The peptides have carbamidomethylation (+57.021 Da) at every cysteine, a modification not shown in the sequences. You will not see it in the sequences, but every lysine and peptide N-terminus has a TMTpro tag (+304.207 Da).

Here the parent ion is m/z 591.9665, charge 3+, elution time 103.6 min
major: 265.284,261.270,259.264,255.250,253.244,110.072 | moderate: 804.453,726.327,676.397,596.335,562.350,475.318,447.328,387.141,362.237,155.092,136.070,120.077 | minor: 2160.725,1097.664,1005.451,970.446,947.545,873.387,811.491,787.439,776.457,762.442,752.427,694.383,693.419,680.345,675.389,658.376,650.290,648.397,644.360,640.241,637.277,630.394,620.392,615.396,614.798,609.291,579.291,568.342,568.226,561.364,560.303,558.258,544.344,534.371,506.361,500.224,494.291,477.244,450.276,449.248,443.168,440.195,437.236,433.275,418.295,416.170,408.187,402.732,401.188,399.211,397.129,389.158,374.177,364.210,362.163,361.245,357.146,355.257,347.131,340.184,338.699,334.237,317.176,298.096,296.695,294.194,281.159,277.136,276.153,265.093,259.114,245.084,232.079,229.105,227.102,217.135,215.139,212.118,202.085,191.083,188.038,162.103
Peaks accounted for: 387.141 y3+, 500.224 y4+, 726.327 y6+, 873.387 y7+, 970.446 y8+, 650.290 y11++, 362.237 b1+, 475.318 b2+, 562.350 b3+, 676.397 b4+, 804.453 b5+, 544.344 b3-H2O+, 658.376 b4-H2O+, 787.439 b5-NH3+, 334.237 a1+, 447.328 a2+, 648.397 a4+, 776.457 a5+, 340.184 int PEL, 477.244 int PELH, 637.277 int PELHC, 110.072 H immonium
Interpretation: GISNQPFPELHCA
Match probability: 99%
Modifications: only the fixed ones; Formula: C72[13C]7H121N19[15N]2O23S; Calculated monoisotopic mass: 1772.8840 Da; Mass error: -3.6 ppm; Matched intensity: 33%; Backbone bonds with an ion: 9 of 12; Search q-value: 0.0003; Order not fixed by the main ion series: P8-E9, H11-A13

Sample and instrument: Sample species: Cricetulus griseus. Enzymatic digestion was performed using trypsin. What were the spectra measured on? timsTOF Pro.